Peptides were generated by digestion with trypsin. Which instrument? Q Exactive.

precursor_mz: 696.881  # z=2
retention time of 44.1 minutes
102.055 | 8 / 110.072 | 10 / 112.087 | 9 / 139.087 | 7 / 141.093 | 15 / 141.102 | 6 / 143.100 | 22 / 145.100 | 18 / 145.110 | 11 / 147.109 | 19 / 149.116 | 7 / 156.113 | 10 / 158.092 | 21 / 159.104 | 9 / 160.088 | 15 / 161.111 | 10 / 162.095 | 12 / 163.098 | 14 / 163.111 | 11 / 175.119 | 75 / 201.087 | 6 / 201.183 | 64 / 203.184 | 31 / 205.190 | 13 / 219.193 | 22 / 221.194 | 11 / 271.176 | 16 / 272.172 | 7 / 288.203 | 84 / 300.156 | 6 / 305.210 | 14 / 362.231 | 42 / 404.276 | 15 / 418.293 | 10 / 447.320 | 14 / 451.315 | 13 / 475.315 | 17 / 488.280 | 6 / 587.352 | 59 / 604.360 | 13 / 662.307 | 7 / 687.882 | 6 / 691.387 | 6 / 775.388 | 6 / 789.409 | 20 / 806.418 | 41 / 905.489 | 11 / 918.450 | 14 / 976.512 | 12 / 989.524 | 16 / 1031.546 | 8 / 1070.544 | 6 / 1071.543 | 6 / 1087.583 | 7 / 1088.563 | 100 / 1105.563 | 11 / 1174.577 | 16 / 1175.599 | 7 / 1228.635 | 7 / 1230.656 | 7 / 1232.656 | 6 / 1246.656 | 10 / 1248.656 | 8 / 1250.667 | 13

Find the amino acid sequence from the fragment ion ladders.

Since the precursor at m/z 696.881 has charge 2+, its neutral mass is 1391.747 Da.

y-ion series, C-terminus onward, starting at 19.018 (water plus a proton):
y1 175.119: +156.101 = R
y2 288.203: +113.084 = L/I
y4 488.280: +200.077 = tentatively A + E, order unknown
y5 587.352: +99.072 = V
y7 789.409: +202.057 = tentatively D + S, order unknown
y8 918.450: +129.041 = E
y9 1031.546: +113.096 = L/I
Step from the final y ion to the whole peptide (MH+): 361.21 = G with the terminal +304.21

The b ladder begins at 1.007 (a proton) and is read from the N-terminus:
b1 362.231: +361.224 = G with the terminal +304.21
b2 475.315: +113.084 = L/I
b3 604.360: +129.045 = E
b4 691.387: +87.027 = S
b5 806.418: +115.031 = D
b6 905.489: +99.071 = V
b7 976.512: +71.023 = A
b8 1105.563: +129.051 = E
Final b -> MH+ less water: 269.18 = tentatively L/I + R, order unknown

Answer: the peptide is (itraq8)-GLESDVAELR, with calculated mass 1391.756 Da. The ladders do not distinguish L from I.

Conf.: 99%
Fragment matches: {"y1+ +R": 175.119, "y2+ +L": 288.203, "y4+ +AE": 488.280, "y5+ +V": 587.352, "y7+ +SD": 789.409, "y8+ +E": 918.450, "y9+ +L": 1031.546, "b1+ +(itraq8)-G": 362.231, "b2+ +L": 475.315, "b3+ +E": 604.360, "b4+ +S": 691.387, "b5+ +D": 806.418, "b6+ +V": 905.489, "b7+ +A": 976.512, "b8+ +E": 1105.563, "y1-NH3+": 158.092, "y2-NH3+": 271.176, "a2+": 447.320, "p-H2O++": 687.882, "int(AE)": 201.087, "int(VAE)": 300.156, "imm. E": 102.055, "imm. R-NH3": 112.087, "whole tag": 305.210}